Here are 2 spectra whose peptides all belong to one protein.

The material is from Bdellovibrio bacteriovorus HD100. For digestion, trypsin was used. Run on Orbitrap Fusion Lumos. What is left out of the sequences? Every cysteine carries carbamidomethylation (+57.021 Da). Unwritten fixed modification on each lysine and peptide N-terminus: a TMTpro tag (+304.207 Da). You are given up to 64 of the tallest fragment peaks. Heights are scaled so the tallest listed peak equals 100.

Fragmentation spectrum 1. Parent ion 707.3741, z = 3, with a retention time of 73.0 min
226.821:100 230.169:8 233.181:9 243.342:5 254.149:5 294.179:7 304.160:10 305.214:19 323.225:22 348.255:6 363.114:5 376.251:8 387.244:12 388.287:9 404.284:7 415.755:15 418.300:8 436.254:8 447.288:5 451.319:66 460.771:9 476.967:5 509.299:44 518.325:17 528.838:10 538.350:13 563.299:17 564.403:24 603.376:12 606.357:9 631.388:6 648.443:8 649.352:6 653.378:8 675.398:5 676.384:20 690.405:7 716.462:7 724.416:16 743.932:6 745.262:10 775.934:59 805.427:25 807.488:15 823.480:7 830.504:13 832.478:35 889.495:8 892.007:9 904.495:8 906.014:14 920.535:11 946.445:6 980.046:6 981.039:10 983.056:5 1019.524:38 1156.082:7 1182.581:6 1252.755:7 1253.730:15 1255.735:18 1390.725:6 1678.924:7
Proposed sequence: EEIEVDYMGGEIK - 99%
Marked peaks:
  451.319 y_1
  564.403 y_2
  807.488 y_5
  563.299 b_2
  676.384 b_3
  805.427 b_4
  904.495 b_5
  1019.524 b_6
  1182.581 b_7
  305.214 whole tag

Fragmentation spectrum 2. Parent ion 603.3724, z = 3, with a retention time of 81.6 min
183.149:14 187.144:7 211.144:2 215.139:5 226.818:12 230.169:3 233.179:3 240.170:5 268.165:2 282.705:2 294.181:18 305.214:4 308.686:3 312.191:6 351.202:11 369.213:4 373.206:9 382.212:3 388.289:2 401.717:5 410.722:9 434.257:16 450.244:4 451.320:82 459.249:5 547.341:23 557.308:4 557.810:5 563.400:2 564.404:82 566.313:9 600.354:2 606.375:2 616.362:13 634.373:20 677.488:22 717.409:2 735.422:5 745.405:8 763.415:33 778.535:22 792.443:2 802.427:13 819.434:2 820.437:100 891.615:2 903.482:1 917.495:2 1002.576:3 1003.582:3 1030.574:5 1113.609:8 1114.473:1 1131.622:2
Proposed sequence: ELSEGPITLIK - 99%
Marked peaks:
  451.320 y_1
  564.404 y_2
  282.705 y_2++
  677.488 y_3
  778.535 y_4
  891.615 y_5
  434.257 b_1
  547.341 b_2
  634.373 b_3
  763.415 b_4
  820.437 b_5
  917.495 b_6
  1030.574 b_7
  1131.622 b_8
  616.362 b_3-H2O
  745.405 b_4-H2O
  802.427 b_5-H2O
  1113.609 b_8-H2O
  606.375 a_3
  735.422 a_4
  792.443 a_5
  1002.576 a_7
  183.149 internal PI-CO
  187.144 internal IT-CO
  211.144 internal PI
  215.139 internal IT
  268.165 internal GPI
  294.181 internal PIT-H2O
  312.191 internal PIT
  369.213 internal GPIT
  305.214 whole tag
  1003.582 a_7 M+1

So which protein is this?
Beta sliding clamp (dnaN, Q6MRS0).

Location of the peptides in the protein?
ELSEGPITLIK (80-90), EEIEVDYMGGEIK (306-318).

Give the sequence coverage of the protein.
7%, that is 24 of 368 residues.